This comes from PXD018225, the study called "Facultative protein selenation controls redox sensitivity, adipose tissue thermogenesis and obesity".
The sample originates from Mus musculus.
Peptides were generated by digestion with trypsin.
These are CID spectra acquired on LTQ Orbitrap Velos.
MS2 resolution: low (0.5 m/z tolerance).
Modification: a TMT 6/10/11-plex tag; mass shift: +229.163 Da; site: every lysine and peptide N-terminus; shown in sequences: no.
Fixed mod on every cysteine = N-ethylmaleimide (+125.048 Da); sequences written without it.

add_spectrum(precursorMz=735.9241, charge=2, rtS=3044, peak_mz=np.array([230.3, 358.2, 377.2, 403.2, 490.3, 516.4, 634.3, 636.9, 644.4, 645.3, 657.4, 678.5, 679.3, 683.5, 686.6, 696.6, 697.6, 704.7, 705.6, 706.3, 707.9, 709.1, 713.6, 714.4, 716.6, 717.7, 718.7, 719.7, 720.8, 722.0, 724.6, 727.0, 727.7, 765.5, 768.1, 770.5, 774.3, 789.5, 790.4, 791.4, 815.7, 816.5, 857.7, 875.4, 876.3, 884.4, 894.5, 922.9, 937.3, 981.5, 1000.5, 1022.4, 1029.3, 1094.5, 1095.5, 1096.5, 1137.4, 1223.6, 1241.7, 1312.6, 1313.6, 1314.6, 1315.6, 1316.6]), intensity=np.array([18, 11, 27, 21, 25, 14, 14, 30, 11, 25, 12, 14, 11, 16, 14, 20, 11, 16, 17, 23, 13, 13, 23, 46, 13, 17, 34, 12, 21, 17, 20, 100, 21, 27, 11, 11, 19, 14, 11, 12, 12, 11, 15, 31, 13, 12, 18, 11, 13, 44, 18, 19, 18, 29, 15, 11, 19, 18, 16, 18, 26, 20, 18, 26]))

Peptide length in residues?
Residue count: 8.

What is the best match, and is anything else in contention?
1. FLSEFQNK	99%

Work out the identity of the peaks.
727.0 (precursor-H2O²⁺), 981.5 (y6), 1094.5 (y7), 377.2 (b1), 765.5 (y4), 490.3 (y2 or b2), 706.3 (b4), 894.5 (y5), 358.2 (y1-H2O)

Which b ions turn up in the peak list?
b1 and b4.

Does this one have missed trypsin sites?
No, none.

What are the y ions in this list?
y4, y5, y6 and y7.

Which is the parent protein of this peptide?
Serine protease HTRA3 (Htra3, Q9D236), residues 346 to 353.